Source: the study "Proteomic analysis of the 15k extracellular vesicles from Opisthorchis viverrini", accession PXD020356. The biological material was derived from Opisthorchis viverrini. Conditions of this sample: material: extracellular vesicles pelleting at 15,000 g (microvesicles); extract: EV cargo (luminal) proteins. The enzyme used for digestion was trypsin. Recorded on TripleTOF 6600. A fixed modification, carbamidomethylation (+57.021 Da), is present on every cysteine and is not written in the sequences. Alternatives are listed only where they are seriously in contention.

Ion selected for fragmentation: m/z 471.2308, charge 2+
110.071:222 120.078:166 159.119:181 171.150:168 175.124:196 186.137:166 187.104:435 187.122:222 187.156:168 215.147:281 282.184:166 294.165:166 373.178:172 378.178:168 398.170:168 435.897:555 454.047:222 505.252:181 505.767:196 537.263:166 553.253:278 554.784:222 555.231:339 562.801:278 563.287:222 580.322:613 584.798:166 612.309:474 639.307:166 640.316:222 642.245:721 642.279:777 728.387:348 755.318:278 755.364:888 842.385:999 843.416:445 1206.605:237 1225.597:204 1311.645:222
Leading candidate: VSLSCGYR
Est. probability: 95%
Elemental formula: C39H64N12O13S
Error: +3.6 ppm
Matched intensity: 30%
Bond coverage: 4 of 7
Precursor neutral mass: 940.447 Da
Assigned peaks:
110.071 222 unassigned
120.078 166 unassigned
159.119 181 unassigned
171.150 168 unassigned
175.124 196 unassigned
186.137 166 unassigned
187.104 435 b2
187.122 222 unassigned
187.156 168 unassigned
215.147 281 unassigned
282.184 166 b3-H2O
294.165 166 unassigned
373.178 172 unassigned
378.178 168 y6++
398.170 168 unassigned
435.897 555 unassigned
454.047 222 unassigned
505.252 181 unassigned
505.767 196 unassigned
537.263 166 unassigned
553.253 278 unassigned
554.784 222 unassigned
555.231 339 y4
562.801 278 unassigned
563.287 222 unassigned
580.322 613 unassigned
584.798 166 unassigned
612.309 474 unassigned
639.307 166 unassigned
640.316 222 unassigned
642.245 721 unassigned
642.279 777 y5
728.387 348 unassigned
755.318 278 unassigned
755.364 888 y6
842.385 999 y7
843.416 445 unassigned
1206.605 237 unassigned
1225.597 204 unassigned
1311.645 222 unassigned